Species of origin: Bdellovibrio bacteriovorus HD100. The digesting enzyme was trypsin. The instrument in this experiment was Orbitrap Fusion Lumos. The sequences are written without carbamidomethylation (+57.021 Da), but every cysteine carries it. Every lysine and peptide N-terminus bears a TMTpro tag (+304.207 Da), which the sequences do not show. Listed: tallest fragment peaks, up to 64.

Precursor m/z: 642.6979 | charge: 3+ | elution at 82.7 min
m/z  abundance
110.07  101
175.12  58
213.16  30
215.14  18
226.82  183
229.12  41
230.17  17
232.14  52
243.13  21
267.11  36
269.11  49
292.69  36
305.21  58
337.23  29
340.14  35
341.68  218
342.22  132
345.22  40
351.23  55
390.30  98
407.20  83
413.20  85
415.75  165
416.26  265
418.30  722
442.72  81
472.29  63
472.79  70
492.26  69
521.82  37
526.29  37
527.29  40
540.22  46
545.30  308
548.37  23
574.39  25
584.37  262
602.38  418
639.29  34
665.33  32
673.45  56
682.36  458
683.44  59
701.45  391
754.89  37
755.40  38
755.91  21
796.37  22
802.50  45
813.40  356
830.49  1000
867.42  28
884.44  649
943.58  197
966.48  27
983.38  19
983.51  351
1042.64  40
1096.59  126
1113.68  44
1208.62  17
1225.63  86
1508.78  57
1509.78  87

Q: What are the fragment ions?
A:
| m/z | ion |
|---|---|
| 175.12 | y1+ +R |
| 232.14 | y2+ +G |
| 345.22 | y3+ +L |
| 416.26 | y4+ +A |
| 545.30 | y5+ +E |
| 682.36 | y6+ +H |
| 341.68 | y6++ |
| 813.40 | y7+ +M |
| 407.20 | y7++ |
| 884.44 | y8+ +A |
| 442.72 | y8++ |
| 983.51 | y9+ +V |
| 492.26 | y9++ |
| 1096.59 | y10+ +I |
| 1225.63 | y11+ +E |
| 1508.78 | y14+ +PSV |
| 754.89 | y14++ |
| 418.30 | b1+ +L |
| 602.38 | b3+ +PS |
| 701.45 | b4+ +V |
| 830.49 | b5+ +E |
| 943.58 | b6+ +I |
| 1042.64 | b7+ +V |
| 1113.68 | b8+ +A |
| 755.91 | b11++ +MHE |
| 527.29 | y5-H2O+ |
| 665.33 | y6-NH3+ |
| 796.37 | y7-NH3+ |
| 867.42 | y8-NH3+ |
| 966.48 | y9-NH3+ |
| 584.37 | b3-H2O+ |
| 683.44 | b4-H2O+ |
| 390.30 | a1+ |
| 574.39 | a3+ |
| 673.45 | a4+ |
| 802.50 | a5+ |
| 213.16 | int IV |
| 215.14 | int EI-CO |
| 229.12 | int VE |
| 243.13 | int EI |
| 267.11 | int HE |
| 269.11 | int MH |
| 340.14 | int AMH |
| 413.20 | int PSVE |
| 526.29 | int PSVEI |
| 110.07 | imm(H) |
| 305.21 | tag ion |
| 755.40 | y14++ isotope |
| 1509.78 | y14+ isotope |

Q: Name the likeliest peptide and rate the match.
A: LPSVEIVAMHEALGR
Chance of being right: 0.99

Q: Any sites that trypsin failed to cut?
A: Missed cleavages: none.

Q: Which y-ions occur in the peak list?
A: y1, y2, y3, y4, y5, y6, y7, y8, y9, y10, y11 and y14.

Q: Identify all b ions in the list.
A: b1, b3, b4, b5, b6, b7, b8 and b11.

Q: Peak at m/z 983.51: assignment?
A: m/z 983.51, ion y9+, the last 9 residues (VAMHEALGR), charge 1+.